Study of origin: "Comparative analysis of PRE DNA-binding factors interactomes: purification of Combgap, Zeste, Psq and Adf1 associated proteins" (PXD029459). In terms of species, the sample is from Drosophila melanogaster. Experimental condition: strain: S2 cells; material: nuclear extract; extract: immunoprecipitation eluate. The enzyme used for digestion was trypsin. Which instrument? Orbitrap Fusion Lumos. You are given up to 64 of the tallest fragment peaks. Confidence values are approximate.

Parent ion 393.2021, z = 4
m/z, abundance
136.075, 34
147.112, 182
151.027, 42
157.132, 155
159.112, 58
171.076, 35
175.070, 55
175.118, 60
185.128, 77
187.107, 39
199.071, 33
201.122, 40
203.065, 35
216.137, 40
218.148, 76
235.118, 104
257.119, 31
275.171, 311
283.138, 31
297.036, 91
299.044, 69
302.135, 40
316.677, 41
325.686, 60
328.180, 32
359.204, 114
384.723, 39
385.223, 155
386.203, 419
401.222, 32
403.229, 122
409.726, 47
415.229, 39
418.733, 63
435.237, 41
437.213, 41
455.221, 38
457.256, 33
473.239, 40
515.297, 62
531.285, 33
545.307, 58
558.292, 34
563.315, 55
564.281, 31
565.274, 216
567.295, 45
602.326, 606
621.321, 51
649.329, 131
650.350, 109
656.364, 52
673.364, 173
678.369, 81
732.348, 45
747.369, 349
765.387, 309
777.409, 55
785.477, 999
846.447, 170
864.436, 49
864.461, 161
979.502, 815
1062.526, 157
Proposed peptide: N[+0.9840]SKPHISVDTSQGAK
Chance of being right: 99%
Mods: deamidation on N1
Elemental formula: C65H108N20O25
Share of listed intensity explained: 51%
Taxon: Drosophila melanogaster
Precursor neutral mass: 1568.779 Da
Order not shown by the fragments: N1-S2, K3-H5, T10-S11
Identified fragments: 979.502 b9, 386.203 y4-17, 747.369 b7-18, 275.171 y3, 765.387 b7, 565.274 b5, 147.112 y1, 846.447 b8-18, 864.461 b8, 1062.526 b10-18, 649.329 internal-PHISVD, 403.229 y4, 235.118 internal-PH, 678.369 b6, 218.148 y2, 159.112 internal-SV-28, 175.070 a2, 435.237 internal-PHIS, 473.239 y5-17, 302.135 internal-SVD, 201.122 y2-17, 187.107 internal-SV, 203.065 b2, 283.138 b5^2